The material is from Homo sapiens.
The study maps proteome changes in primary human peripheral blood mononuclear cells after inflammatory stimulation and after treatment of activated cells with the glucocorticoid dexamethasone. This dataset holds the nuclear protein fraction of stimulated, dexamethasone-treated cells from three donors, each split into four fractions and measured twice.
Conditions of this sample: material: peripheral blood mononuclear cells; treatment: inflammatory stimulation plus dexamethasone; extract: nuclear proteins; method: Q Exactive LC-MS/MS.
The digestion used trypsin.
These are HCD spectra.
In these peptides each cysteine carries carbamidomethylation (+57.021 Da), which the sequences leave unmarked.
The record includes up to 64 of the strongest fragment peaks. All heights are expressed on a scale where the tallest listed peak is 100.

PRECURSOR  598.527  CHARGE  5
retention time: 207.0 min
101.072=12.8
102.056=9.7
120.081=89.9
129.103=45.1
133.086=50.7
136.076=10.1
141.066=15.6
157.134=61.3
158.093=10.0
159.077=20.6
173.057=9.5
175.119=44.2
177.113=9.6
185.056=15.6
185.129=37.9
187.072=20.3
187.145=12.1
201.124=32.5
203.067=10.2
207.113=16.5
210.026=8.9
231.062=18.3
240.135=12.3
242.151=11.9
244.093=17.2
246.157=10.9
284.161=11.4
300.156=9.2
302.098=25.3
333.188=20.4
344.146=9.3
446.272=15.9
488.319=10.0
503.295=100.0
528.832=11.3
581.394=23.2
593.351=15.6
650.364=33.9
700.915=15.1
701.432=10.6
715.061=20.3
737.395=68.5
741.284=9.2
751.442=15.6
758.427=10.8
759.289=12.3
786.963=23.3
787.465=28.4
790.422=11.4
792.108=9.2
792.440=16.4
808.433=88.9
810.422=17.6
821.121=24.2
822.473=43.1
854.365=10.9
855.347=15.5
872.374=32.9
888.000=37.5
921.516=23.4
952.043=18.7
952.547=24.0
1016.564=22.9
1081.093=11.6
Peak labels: 101.072 (imm Q), 102.056 (imm E), 157.134 (a(2)), 158.093 (y(1)-NH3), 175.119 (y(1)), 185.129 (b(2)), 300.156 (b(3)), 302.098 (internal ADD), 344.146 (internal DDL), 488.319 (y(4)), 528.832 (y(9)²⁺), 593.351 (y(10)²⁺), 700.915 (y(12)²⁺), 751.442 (y(13)²⁺), 758.427 (y(20)³⁺), 786.963 (y(14)²⁺), 787.465 (y(14)²⁺+i), 792.108 (y(21)³⁺), 792.440 (y(21)³⁺+i), 821.121 (y(22)³⁺), 822.473 (y(15)²⁺), 888.000 (y(16)²⁺), 952.043 (y(17)²⁺), 952.547 (y(17)²⁺+i), 1016.564 (y(18)²⁺)
Putative peptide: LADDLSTLQEKMAATSKEVARLETLVR
Confidence in the match: confident
Molecular formula: C127H222N36O44S
Theoretical neutral mass: 2987.5961 Da
Share of listed intensity explained: 36%
Bonds covered: 16 of 26
From protein: Nuclear mitotic apparatus protein 1 (NUMA1, Q14980)
Organism: Homo sapiens